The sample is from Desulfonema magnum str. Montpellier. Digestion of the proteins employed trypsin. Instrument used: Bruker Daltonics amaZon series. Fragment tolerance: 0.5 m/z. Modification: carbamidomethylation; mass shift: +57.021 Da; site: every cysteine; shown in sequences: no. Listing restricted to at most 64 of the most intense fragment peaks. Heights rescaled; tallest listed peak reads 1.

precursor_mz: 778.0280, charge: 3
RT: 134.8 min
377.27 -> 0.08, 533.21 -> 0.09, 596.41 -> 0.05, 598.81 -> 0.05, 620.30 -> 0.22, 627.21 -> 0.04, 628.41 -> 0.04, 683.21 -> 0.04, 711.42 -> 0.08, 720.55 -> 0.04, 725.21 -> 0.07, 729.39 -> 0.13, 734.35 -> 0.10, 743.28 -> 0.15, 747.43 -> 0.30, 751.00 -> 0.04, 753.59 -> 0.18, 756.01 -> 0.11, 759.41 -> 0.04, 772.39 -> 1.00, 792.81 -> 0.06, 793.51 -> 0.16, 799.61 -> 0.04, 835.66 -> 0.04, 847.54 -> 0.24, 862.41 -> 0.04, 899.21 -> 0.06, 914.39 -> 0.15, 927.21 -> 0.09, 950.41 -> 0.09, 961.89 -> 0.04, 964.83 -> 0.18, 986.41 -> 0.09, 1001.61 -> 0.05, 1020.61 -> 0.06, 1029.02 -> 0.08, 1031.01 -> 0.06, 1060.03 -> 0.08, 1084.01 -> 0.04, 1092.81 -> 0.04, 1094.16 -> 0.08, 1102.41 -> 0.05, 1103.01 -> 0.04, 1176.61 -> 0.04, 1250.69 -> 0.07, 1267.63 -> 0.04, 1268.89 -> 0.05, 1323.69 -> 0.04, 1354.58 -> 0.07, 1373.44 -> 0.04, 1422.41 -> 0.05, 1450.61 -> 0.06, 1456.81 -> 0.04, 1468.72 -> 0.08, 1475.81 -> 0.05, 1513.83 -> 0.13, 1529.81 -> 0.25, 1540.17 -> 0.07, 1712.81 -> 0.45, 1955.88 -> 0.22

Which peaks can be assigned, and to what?
- 377.27: y3
- 533.21: y9²⁺ or b9²⁺
- 598.81: y10²⁺
- 620.30: y5
- 734.35: b13-H2O²⁺
- 743.28: b13²⁺
- 756.01: y13-H2O²⁺
- 772.39: parent-H2O³⁺
- 792.81: b14²⁺
- 847.54: y7
- 914.39: b16²⁺
- 986.41: y17-H2O²⁺
- 1029.02: b18²⁺
- 1102.41: y19²⁺
- 1354.58: b12
- 1712.81: b15
- 1955.88: b17

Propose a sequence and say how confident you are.
KTLFENAFNAMSMVQDQTEK
Posterior probability: 99%

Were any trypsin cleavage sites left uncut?
Missed after K1; count 1.